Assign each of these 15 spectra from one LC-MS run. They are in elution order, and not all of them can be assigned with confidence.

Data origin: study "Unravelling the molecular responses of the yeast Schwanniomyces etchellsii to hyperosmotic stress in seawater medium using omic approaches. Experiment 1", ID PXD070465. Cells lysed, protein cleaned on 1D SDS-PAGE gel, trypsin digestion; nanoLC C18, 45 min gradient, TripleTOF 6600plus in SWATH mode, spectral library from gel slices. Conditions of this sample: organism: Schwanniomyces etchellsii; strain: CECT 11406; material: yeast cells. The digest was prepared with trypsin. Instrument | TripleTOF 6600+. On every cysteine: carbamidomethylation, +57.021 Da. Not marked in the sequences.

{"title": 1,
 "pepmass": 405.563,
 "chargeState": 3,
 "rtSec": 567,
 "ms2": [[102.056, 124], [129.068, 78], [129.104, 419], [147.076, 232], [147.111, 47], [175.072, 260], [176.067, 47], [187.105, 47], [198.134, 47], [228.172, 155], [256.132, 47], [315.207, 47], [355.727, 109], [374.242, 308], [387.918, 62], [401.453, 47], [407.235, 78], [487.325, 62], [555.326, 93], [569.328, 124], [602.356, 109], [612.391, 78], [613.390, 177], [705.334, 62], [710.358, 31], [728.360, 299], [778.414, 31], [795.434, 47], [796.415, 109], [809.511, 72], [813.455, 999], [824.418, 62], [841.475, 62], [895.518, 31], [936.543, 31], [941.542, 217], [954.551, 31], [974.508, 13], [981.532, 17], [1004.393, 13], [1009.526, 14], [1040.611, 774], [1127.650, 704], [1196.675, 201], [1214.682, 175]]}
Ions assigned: y7 at 813.46, y9 at 1040.61, y10 at 1127.65, y1-H2O at 129.10, y3 at 374.24, b7 at 728.36, b2 at 175.07, a2 at 147.08, y8 at 941.54, prec at 1214.68, internal VK at 228.17, y5 at 602.36, y7-NH3 at 796.42, y10-H2O^2 at 555.33, y7^2 at 407.24, y4 at 487.33, b8-NH3 at 824.42, y1 at 147.11, b3-H2O at 256.13, internal SVK at 315.21, y7-H2O at 795.43, b7-H2O at 710.36
Proposed peptide: SSVKPNDLINK
ID confidence: 99%
Mods: none
Molecular formula: C52H91N15O18

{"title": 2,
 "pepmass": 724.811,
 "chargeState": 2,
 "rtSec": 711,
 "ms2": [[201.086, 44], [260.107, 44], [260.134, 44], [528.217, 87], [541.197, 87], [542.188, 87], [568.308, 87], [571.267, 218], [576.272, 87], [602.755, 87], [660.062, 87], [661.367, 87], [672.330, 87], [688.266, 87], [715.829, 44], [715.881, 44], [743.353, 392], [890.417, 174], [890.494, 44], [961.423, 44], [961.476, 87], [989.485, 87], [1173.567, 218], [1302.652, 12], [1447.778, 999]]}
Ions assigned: y7 at 743.35, y5 at 571.27, y8 at 890.42, b5-H2O at 541.20, y6 at 672.33, b6-H2O at 688.27, y9 at 961.48
Proposed peptide: EDQDAFATSSYSK
ID confidence: 90%
Mods: none
Molecular formula: C61H89N15O26

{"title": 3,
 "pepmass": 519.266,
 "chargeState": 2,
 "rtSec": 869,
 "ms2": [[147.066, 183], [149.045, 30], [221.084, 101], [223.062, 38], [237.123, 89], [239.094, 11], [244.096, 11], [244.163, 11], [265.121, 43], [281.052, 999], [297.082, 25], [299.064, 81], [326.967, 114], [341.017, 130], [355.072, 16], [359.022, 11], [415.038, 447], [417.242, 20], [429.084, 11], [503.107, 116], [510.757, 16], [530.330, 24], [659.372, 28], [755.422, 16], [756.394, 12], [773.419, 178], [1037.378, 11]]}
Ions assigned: y6 at 773.42, a2 at 237.12, b2 at 265.12, y5 at 659.37, y4 at 530.33, y3 at 417.24, prec-NH3^2 at 510.76, y6-NH3 at 756.39
Proposed peptide: TYNELIER
ID confidence: 90%
Mods: none
Molecular formula: C45H72N12O16

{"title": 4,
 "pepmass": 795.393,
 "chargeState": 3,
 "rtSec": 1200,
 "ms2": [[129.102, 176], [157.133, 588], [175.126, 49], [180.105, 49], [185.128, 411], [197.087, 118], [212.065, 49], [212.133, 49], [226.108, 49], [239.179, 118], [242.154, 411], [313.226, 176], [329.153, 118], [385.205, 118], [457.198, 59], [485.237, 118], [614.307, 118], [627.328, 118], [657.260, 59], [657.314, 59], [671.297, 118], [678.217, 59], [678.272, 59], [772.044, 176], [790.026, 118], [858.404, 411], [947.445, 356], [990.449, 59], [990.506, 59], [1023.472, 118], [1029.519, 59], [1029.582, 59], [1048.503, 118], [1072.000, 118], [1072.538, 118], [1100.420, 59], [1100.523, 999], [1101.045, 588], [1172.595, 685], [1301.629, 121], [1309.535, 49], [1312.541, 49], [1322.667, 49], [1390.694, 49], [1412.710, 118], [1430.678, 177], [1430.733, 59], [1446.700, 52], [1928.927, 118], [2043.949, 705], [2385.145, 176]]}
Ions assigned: y20^2 at 1100.52, y18 at 2043.95, y10 at 1172.60, a2 at 157.13, b2 at 185.13, b3 at 242.15, y15^2 at 858.40, y8 at 947.45, y12 at 1430.68, y1-H2O at 129.10, y11 at 1301.63, internal LGVD at 385.21, y19^2 at 1072.00, y17 at 1928.93
Proposed peptide: ALGVDNVEGVEEPKPLTNEDMK
ID confidence: 80%
Competing matches: ALGVDNVEGVEEPKPITNEDMK (10%)

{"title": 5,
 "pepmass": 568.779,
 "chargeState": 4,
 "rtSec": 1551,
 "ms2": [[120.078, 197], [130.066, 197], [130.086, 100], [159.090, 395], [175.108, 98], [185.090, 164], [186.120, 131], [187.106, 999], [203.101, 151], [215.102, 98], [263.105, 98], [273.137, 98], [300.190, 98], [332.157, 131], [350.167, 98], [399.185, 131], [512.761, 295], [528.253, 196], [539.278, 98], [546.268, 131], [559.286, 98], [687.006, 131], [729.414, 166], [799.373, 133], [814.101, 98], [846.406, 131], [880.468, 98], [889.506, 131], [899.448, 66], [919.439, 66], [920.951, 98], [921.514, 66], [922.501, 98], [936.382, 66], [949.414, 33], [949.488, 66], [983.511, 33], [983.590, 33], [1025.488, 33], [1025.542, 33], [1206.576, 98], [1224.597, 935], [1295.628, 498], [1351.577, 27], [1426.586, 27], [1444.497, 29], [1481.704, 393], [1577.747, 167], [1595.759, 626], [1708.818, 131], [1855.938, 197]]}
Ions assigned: a2 at 187.11, y10 at 1224.60, y13 at 1595.76, y11 at 1295.63, imm. W at 159.09, y12 at 1481.70, y8^2 at 512.76, imm. F at 120.08, y15 at 1855.94, y13-H2O at 1577.75, internal TT-H2O at 185.09, internal TT at 203.10, b4-H2O at 399.19, y14-NH3^2 at 846.41, y14 at 1708.82, y1-NH3 at 130.09, b2 at 215.10, internal TT-CO at 175.11, y10-H2O at 1206.58, y15-H2O^2 at 919.44
Proposed peptide: DVTTFLNWAAEPEHDDRKK
ID confidence: 90%
Mods: none
Molecular formula: C100H150N28O33

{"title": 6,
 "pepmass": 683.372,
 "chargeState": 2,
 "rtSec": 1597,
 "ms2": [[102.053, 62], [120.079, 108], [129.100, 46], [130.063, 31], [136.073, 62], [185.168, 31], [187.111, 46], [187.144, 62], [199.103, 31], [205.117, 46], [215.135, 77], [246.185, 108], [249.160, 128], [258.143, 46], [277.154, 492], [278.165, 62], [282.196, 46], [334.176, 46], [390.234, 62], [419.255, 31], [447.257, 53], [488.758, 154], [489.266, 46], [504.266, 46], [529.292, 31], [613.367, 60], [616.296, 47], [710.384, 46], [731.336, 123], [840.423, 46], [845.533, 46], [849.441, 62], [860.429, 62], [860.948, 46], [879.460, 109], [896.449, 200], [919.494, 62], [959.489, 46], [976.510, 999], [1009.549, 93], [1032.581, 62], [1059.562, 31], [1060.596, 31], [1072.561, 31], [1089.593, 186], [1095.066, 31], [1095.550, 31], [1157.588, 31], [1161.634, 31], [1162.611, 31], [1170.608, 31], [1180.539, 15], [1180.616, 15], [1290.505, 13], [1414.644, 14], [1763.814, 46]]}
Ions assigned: y9 at 976.51, b2 at 277.15, y10 at 1089.59, y9^2 at 488.76, a2 at 249.16, y8 at 879.46, y2 at 246.19, imm. F at 120.08, imm. Y at 136.07, b3 at 390.23, b7 at 849.44, y9-NH3 at 959.49, y10-NH3 at 1072.56
Proposed peptide: LYIPSQFGVDVK
ID confidence: 90%
Mods: none
Molecular formula: C65H100N14O18

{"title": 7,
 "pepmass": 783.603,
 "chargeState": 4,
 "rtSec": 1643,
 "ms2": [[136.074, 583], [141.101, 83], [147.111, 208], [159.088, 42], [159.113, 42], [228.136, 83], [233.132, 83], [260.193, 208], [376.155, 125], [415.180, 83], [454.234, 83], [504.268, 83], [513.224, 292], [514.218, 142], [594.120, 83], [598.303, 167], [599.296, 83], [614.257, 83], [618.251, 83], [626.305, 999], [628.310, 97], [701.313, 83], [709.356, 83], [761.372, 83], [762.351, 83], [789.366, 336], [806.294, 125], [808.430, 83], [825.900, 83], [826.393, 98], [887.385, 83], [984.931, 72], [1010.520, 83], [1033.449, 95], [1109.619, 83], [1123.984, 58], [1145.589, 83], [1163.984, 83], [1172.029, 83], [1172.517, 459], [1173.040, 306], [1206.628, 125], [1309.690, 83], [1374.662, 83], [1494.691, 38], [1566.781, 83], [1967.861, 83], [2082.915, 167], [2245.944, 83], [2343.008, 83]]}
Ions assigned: b5 at 626.31, imm. Y at 136.07, b6 at 789.37, b4 at 513.22, y1 at 147.11, y2 at 260.19, y17 at 2082.92, y17-NH3^2 at 1033.45, internal NI at 228.14, y4 at 504.27, a6 at 761.37, y13^2 at 825.90, y19^2 at 1172.03, y11 at 1374.66, y16 at 1967.86, y18 at 2245.94, y19 at 2343.01
Proposed peptide: HNFNIYPYDSDDLYDDERQLNEDIK
ID confidence: 90%
Mods: none
Molecular formula: C137H195N35O50

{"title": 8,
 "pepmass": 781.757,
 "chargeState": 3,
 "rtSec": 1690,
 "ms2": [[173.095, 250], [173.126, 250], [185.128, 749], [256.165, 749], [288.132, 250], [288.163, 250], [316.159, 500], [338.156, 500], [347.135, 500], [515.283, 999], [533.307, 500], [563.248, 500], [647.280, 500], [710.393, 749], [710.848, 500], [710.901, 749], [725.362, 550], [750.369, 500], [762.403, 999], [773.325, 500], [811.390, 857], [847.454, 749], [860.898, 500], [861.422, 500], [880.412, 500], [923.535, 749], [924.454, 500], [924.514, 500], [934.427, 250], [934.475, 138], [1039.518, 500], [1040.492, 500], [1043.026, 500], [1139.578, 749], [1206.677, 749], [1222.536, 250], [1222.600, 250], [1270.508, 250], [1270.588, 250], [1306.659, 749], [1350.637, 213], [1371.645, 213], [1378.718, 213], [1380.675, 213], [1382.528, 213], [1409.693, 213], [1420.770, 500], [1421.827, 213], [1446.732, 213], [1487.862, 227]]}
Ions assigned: y7 at 811.39, b2 at 185.13, b13^2 at 710.39, b13^2+i at 710.90, y3-NH3 at 316.16, b17^2 at 924.51, y9 at 1039.52, y12 at 1380.68
Proposed peptide: AIIAHKDTLLEVDLSDIYTGR
ID confidence: 90%
Mods: none
Molecular formula: C104H171N27O34

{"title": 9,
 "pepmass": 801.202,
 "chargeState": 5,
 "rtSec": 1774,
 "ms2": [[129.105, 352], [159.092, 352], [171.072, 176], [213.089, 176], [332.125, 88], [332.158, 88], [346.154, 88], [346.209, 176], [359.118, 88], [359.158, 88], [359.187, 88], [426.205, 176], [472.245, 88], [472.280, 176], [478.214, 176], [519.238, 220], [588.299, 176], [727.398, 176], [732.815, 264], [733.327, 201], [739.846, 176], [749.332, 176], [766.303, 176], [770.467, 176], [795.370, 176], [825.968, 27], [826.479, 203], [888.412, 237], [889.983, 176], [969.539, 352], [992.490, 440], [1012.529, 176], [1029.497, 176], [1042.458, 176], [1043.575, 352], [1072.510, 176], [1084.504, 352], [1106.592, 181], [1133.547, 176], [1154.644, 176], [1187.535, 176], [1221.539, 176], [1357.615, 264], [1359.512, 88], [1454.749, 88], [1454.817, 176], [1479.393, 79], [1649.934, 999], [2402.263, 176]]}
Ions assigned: y14 at 1649.93, imm. W at 159.09, y8 at 969.54, b12^2 at 732.82, b8 at 888.41, y12^2 at 727.40, y6 at 770.47, b10 at 1221.54
Proposed peptide: VTTKNDNDFWNEISTTETQQPVFTVHQAPAWLKR
ID confidence: 60%

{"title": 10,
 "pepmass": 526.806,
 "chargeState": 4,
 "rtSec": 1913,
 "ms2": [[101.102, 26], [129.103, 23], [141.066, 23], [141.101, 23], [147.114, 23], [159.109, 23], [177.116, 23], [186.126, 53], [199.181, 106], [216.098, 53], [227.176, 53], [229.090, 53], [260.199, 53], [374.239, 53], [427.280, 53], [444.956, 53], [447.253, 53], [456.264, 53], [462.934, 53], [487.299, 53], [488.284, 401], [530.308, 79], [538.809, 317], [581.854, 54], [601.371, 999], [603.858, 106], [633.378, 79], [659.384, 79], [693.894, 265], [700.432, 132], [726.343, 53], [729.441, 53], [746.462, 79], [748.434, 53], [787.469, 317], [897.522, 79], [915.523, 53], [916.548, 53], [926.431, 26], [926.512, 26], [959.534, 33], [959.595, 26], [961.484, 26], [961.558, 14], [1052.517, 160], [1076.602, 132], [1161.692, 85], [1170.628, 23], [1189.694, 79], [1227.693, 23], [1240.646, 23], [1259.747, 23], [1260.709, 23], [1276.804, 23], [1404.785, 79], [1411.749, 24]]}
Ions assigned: y5 at 601.37, y4 at 488.28, y7 at 787.47, b9^2 at 538.81, b12-H2O^2 at 693.89, y6 at 700.43, b9 at 1076.60, a10 at 1161.69, b11^2 at 659.38, y8-H2O at 897.52, b10 at 1189.69, b12 at 1404.79, internal QS at 216.10, y2 at 260.20, y3 at 374.24, b6-H2O at 729.44, y8 at 915.52, b8-H2O at 959.53, y1-H2O at 129.10, y1 at 147.11
Proposed peptide: KLTFKETEVIQSVINNLK
ID confidence: 99%
Mods: none
Molecular formula: C95H162N24O29

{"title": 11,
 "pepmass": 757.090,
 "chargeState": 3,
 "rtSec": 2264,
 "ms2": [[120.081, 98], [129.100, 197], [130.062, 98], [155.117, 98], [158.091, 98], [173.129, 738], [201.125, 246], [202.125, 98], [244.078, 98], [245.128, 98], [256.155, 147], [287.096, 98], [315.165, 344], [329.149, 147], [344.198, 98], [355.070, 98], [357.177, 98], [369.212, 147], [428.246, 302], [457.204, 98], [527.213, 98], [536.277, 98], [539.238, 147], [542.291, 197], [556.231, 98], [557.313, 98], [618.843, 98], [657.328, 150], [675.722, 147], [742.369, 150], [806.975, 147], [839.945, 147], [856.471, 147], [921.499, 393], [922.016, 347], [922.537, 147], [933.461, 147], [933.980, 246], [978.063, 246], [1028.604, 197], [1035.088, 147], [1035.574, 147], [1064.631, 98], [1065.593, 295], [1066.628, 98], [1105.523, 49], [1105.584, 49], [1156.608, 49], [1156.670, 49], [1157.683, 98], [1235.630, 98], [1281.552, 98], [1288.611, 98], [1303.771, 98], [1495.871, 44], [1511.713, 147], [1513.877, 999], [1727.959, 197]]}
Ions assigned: y13 at 1513.88, a2 at 173.13, y16^2 at 921.50, b3 at 315.17, b4 at 428.25, b2 at 201.13, y17^2 at 978.06, b5 at 542.29, y9 at 1028.60, y15 at 1727.96, b6 at 657.33, y14^2 at 806.98, y18^2 at 1035.09, imm. F at 120.08, y1-NH3 at 158.09, internal NLND at 457.20, y10 at 1156.67, y13-H2O at 1495.87
Proposed peptide: SLNLNDVPLFQADLVKDVIR
ID confidence: 90%
Mods: none
Molecular formula: C102H169N27O31

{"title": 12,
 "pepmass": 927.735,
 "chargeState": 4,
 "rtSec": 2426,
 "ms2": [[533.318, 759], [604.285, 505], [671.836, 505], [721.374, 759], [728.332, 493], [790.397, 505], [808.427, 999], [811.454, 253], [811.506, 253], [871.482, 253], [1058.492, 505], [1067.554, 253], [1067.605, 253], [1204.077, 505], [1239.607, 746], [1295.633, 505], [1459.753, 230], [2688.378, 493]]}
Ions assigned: y8 at 808.43, y7 at 721.37, b13^2 at 671.84, y8-H2O at 790.40, b26 at 2688.38
Proposed peptide: KPTPTTETCAIAAVSAAYEQDAKAIVVLSTSGLTSR
ID confidence: 60%

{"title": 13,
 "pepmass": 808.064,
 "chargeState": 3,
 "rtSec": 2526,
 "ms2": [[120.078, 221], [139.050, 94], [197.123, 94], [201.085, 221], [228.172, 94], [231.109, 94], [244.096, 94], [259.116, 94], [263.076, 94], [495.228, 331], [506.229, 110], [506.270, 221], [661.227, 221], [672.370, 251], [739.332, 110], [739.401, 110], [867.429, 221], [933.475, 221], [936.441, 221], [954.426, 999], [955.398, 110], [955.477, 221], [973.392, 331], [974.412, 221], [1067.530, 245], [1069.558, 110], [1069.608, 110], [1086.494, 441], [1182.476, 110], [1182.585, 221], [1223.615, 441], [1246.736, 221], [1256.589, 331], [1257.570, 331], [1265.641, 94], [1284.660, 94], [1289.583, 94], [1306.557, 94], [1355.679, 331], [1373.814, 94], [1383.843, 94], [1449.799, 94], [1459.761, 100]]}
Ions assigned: y8 at 954.43, b10 at 1086.49, y11 at 1223.62, y4 at 495.23, b9 at 973.39, b12 at 1256.59, b13 at 1355.68, y9 at 1067.53, y8-H2O at 936.44, b9-H2O at 955.40, internal EN at 244.10, y13 at 1449.80
Proposed peptide: VAAACENEQLLGVISQMLSTCK
ID confidence: 90%
Mods: only the fixed ones
Molecular formula: C100H172N28O35S3

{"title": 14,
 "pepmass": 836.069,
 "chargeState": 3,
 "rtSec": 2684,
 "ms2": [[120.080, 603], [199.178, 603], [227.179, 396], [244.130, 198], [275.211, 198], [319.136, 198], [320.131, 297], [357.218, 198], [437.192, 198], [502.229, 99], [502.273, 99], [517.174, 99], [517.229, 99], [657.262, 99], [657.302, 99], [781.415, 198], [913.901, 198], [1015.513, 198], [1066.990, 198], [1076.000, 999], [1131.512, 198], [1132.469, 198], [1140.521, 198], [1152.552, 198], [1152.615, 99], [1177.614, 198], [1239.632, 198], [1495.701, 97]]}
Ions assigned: y18^2 at 1076.00, imm. F at 120.08, a2 at 199.18, b2 at 227.18, y4-H2O^2 at 244.13, y2 at 275.21, y6 at 781.42, y8 at 1015.51, y18-H2O^2 at 1066.99, y19-H2O^2 at 1131.51, y19^2 at 1140.52
Proposed peptide: LIEPDLMEAMSNFFSLYDDKK
ID confidence: 90%
Mods: none
Molecular formula: C113H172N24O36S2

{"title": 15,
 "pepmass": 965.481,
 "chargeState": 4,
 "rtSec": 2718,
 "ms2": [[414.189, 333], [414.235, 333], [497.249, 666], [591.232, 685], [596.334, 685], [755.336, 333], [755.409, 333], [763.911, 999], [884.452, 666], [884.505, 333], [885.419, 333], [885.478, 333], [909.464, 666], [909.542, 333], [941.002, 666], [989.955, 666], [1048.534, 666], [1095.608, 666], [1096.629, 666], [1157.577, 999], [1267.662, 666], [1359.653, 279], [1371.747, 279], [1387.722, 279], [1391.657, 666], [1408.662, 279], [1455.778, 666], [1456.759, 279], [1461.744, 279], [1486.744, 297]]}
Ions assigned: b11 at 1157.58, y5 at 596.33, y4 at 497.25, y18^2 at 884.45, y19^2 at 941.00, b18^2 at 989.96, y30^3 at 1048.53, y10 at 1095.61, y12 at 1267.66, b13 at 1391.66, y8 at 909.54, b14-H2O at 1486.74
Proposed peptide: LLDDDGSAEKLYALNDNMIAAVAGMTADASILVNHAR
ID confidence: 90%
Mods: none
Molecular formula: C164H268N46O57S2